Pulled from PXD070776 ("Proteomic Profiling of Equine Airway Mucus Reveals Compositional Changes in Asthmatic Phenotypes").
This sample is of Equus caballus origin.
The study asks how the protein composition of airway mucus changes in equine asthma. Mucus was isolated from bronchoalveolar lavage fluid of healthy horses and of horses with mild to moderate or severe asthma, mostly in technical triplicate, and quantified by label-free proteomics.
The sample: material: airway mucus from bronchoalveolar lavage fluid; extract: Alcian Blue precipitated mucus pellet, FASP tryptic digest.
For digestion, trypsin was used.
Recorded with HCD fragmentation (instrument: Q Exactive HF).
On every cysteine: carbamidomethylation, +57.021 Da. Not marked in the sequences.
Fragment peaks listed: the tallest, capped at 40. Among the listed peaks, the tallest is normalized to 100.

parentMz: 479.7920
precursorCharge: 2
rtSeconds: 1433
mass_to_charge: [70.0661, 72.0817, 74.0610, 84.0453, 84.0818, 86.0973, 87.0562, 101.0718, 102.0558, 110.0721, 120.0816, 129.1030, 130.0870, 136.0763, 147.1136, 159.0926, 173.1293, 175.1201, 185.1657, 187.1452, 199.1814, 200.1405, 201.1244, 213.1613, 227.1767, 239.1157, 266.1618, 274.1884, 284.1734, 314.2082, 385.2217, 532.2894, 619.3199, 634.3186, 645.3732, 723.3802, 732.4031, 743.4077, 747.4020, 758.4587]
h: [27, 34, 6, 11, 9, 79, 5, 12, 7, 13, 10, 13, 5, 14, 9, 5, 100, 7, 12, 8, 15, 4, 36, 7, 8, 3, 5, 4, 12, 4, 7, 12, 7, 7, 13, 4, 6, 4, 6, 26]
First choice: TVLLFTHK (confidence 99%)
Modifications: none
Elemental formula: C46H75N11O11
Precursor mass error: +4.9 ppm
Matched intensity: 76%
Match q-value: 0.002
Assignments: {"y1": 147.1136, "y2": 284.1734, "y3": 385.2217, "y4": 532.2894, "y5": 645.3732, "y6": 758.4587, "b2": 201.1244, "b3": 314.2082, "y1-H2O": 129.1030, "y1-NH3": 130.0870, "y2-H2O": 266.1618, "a1": 74.0610, "a2": 173.1293, "int(VL-CO)": 185.1657, "int(LL-CO)": 199.1814, "int(VL)": 213.1613, "int(LL)": 227.1767, "int(TH)": 239.1157, "imm(V)": 72.0817, "imm(K-NH3)": 84.0818, "imm(L/I)": 86.0973, "imm(H)": 110.0721, "imm(F)": 120.0816}